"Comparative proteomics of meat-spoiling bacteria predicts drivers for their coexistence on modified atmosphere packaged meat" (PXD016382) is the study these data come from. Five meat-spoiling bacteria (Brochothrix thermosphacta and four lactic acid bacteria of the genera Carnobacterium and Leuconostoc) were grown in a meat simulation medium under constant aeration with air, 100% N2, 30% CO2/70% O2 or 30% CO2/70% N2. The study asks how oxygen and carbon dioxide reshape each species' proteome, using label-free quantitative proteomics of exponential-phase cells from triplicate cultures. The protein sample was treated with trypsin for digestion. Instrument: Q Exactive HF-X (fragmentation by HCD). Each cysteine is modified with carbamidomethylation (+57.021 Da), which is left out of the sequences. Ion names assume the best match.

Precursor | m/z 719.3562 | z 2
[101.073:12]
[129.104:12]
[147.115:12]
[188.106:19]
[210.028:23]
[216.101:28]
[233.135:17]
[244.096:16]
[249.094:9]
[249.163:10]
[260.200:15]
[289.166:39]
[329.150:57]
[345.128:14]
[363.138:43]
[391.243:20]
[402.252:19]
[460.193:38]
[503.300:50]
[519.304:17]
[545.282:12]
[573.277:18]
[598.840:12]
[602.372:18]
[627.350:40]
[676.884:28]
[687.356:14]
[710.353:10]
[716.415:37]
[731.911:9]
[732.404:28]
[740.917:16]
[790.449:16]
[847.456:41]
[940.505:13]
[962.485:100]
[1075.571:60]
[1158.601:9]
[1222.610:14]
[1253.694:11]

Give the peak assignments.
289.166 y3 +GGR | 402.252 y4 +L | 503.300 y5 +T | 602.372 y6 +V | 716.415 y7 +N | 847.456 y8 +M | 962.485 y9 +D | 1075.571 y10 +I | 1222.610 y11 +M(ox) | 216.101 b2 +NT | 363.138 b3 +M(ox) | 345.128 b3-H2O | 188.106 a2 | 687.356 p-CH4SO^2 | 710.353 p-H2O^2 | 249.094 internal-TM(ox) | 460.193 internal-DMNV

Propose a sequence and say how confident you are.
NTM(ox)IDMNVTLGGR
Confidence: very high

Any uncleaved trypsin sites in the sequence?
No missed cleavages.

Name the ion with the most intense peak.
It is y9 at m/z 962.485: the last 9 residues (DMNVTLGGR), charge 1+.